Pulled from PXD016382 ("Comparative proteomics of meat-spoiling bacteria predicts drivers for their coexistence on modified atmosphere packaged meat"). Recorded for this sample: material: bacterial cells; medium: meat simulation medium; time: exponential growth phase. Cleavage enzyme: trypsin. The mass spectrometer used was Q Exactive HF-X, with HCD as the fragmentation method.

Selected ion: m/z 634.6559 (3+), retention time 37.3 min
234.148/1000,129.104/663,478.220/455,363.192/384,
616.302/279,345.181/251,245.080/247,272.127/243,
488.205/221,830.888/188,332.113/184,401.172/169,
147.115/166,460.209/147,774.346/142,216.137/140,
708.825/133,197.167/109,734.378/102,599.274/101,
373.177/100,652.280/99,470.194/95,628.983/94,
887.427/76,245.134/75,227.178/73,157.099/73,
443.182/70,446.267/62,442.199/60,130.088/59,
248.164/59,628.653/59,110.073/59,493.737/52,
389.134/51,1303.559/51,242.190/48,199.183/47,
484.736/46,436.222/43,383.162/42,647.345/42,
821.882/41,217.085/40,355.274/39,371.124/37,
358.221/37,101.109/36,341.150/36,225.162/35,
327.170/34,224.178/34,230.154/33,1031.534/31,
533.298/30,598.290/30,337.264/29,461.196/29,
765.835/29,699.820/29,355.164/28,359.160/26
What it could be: {"KLLMLSDDDHSNSPTTK": "99%"}
PTMs: none | Precursor mass error: +13.6 ppm | Neutral mass: 1900.946 Da | Residues the ladder does not order: S6-D8, P14-T15
Peak annotations: 129.10 = y1-18 | 830.89 = y15^2+ | 147.12 = y1 | 774.35 = y14^2+ | 708.83 = y13^2+ | 734.38 = y7 | 652.28 = y12^2+ | 628.98 = prec-17^3+ | 887.43 = y16^2+ | 446.27 = y4 | 130.09 = y1-17 | 248.16 = y2 | 628.65 = prec-18^3+ | 110.07 = imm. H | 493.74 = y9^2+ | 1303.56 = y12 | 242.19 = b2 | 484.74 = y9-18^2+ | 436.22 = y8^2+ | 647.35 = y6 | 821.88 = y15-18^2+ | 355.27 = b3 | 358.22 = int(LLM) | 101.11 = a1 | 225.16 = b2-17 | 224.18 = b2-18 | 230.15 = y2-18 | 533.30 = y5 | 337.26 = b3-18 | 765.84 = y14-17^2+ | 699.82 = y13-18^2+